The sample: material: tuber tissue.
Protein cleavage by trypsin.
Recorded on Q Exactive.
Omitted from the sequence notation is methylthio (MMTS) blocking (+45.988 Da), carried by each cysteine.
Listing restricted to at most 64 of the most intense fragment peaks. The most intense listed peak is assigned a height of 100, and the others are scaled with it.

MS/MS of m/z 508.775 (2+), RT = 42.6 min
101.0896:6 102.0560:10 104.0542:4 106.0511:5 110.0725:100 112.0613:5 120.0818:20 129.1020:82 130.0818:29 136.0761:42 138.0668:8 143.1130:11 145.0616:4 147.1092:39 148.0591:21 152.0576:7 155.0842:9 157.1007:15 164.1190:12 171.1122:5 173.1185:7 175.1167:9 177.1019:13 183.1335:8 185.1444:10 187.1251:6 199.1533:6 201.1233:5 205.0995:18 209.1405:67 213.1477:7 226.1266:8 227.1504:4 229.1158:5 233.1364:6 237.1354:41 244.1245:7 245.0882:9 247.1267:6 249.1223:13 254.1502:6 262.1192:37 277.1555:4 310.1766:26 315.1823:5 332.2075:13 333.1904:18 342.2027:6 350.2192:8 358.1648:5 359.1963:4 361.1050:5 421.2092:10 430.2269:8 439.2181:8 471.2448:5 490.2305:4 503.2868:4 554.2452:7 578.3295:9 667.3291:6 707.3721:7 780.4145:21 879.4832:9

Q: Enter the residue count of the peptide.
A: 8 residues.

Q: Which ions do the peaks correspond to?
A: 310.1766 y2, 439.2181 y3, 554.2452 y4, 667.3291 y5, 780.4145 y6, 879.4832 y7, 237.1354 b2, 350.2192 b3, 578.3295 b5, 707.3721 b6, 129.1020 y1-H2O, 421.2092 y3-H2O, 332.2075 b3-H2O, 209.1405 a2, 342.2027 internal LLD, 471.2448 internal LLDE, 102.0560 imm E, 110.0725 imm H, 136.0761 imm Y

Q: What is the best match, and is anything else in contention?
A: HVLLDEYK (confidence 99%)

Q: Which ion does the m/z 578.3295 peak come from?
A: The signal at m/z 578.3295 is annotated b5: the first 5 residues (HVLLD), charge 1+.